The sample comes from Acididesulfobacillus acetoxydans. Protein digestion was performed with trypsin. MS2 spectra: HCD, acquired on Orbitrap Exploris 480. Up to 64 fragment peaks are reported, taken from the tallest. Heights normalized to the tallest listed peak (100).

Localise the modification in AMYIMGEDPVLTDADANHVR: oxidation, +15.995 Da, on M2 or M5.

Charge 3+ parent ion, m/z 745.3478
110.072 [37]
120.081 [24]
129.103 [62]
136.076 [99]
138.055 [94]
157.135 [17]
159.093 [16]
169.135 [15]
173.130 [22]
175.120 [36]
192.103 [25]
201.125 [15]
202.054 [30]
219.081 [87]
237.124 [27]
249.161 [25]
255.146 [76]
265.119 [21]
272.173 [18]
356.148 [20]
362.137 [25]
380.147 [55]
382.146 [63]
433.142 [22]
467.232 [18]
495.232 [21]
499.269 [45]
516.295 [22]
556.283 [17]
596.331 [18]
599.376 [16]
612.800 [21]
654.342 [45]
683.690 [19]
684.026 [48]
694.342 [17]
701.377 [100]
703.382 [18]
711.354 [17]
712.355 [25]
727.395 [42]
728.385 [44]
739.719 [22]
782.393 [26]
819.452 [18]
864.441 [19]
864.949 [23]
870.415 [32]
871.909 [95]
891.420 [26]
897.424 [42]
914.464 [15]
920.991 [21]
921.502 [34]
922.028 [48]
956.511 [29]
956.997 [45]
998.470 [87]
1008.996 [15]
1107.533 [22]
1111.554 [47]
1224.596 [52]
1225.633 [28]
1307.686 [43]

The modification is on M2: AM(ox)YIMGEDPVLTDADANHVR. Compatible with b(2) at 219.081, b(3) at 382.146 and y(16)²⁺ at 870.415: M2. Not compatible: M5.

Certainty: secure
Peak assignments: immonium H (110.072), immonium Y (136.076), y(1) (175.120), b(2) (219.081), b(3) (382.146), int(MGED) (433.142), a(4) (467.232), b(4) (495.232), y(10)²⁺ (556.283), y(5) (596.331), y(12)²⁺ (654.342), y(6) (711.354), y(7) (782.393), y(16)²⁺ (870.415), y(8) (897.424), y(9) (998.470), y(10) (1111.554), y(12) (1307.686)